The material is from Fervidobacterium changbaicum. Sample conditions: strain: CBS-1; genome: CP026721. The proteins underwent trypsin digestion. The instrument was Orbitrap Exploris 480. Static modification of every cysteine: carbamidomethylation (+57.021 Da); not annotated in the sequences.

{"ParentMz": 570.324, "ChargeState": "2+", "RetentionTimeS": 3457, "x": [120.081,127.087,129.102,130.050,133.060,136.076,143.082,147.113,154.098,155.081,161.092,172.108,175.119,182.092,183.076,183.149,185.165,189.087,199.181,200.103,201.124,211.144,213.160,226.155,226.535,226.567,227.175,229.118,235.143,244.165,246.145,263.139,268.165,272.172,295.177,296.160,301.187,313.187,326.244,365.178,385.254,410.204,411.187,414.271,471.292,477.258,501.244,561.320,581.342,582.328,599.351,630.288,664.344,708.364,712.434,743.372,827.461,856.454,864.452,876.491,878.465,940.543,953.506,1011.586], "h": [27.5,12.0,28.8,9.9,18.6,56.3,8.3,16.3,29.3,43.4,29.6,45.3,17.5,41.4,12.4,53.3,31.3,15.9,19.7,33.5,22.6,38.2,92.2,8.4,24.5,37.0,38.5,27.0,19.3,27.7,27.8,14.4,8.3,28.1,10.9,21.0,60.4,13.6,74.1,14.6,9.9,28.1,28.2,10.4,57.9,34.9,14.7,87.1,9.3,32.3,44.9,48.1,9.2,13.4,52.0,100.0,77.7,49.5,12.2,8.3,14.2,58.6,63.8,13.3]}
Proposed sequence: QALDIQGLGPK, probability 0.99
Mods: none
Chemical formula: C50H86N14O16
Intensity explained: 42%
Cleavages seen: 10 of 10
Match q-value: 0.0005
Measured neutral mass: 1138.633 Da
Peak labels:
| m/z | ion |
|---|---|
| 129.102 | y1-H2O |
| 147.113 | y1 |
| 172.108 | a2 |
| 182.092 | b2-H2O |
| 183.076 | b2-NH3 |
| 200.103 | b2 |
| 226.155 | y2-H2O |
| 244.165 | y2 |
| 268.165 | int(LGP) |
| 295.177 | b3-H2O |
| 296.160 | b3-NH3 |
| 301.187 | y3 |
| 313.187 | b3 |
| 410.204 | b4-H2O |
| 411.187 | b4-NH3 |
| 414.271 | y4 |
| 471.292 | y5 |
| 561.320 | parent-H2O++ |
| 582.328 | y6-NH3 |
| 599.351 | y6 |
| 708.364 | b7-H2O |
| 712.434 | y7 |
| 827.461 | y8 |
| 878.465 | b9-H2O |
| 940.543 | y9 |
| 1011.586 | y10 |
Likely co-fragmented peptide: TSPLIEYYR, 2+, precursor 571.30. Ions: y1 175.119, b2 189.087, y3 501.244, y4 630.288, y5 743.372, y6 856.454, y7 953.506